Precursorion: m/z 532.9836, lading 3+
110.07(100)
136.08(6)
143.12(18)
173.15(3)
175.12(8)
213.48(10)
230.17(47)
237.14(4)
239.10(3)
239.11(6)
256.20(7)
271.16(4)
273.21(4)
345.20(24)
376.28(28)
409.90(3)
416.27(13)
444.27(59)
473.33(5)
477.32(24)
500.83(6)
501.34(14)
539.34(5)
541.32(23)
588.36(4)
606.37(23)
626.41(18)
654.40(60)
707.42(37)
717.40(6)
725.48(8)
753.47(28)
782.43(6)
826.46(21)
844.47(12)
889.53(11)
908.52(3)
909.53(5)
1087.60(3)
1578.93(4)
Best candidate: [TMT6plex]-DVPIVHTETK[TMT6plex]
Est. probability: 0.99
PTMs: a TMT 6/10/11-plex tag on the N-terminus and a TMT 6/10/11-plex tag on K10 | Monoisotopic mass: 1595.9289 Da | Precursor mass error: +0.1 ppm | Protein's organism: Homo sapiens | Residues whose order the peaks leave open: none
Fragment ions: y1 (376.28); y2 (477.32); y3 (606.37); y4 (707.42); y5 (844.47); b1 (345.20); b2 (444.27); b3 (541.32); b4 (654.40); b5 (753.47); y3-H2O (588.36); y5-H2O (826.46); a2 (416.27); a4 (626.41); a5 (725.48); internal-VH (237.14); internal-HT (239.11); immonium H (110.07); whole tag (230.17)

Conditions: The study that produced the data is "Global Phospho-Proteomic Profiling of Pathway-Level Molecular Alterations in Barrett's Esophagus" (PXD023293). The sample analysed here came from Homo sapiens. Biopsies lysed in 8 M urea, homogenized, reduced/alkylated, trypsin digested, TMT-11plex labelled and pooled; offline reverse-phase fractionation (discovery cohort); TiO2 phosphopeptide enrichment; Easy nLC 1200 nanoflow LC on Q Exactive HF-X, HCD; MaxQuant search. The sample: material: esophageal biopsy; multiplexed: Barrett's esophagus, paired adjacent normal and non-Barrett's control biopsies. Proteolytic enzyme: trypsin. Source instrument: Q Exactive HF-X. These are deconvoluted peaks, so an ion of higher charge, the precursor included, can appear at its 1+ m/z.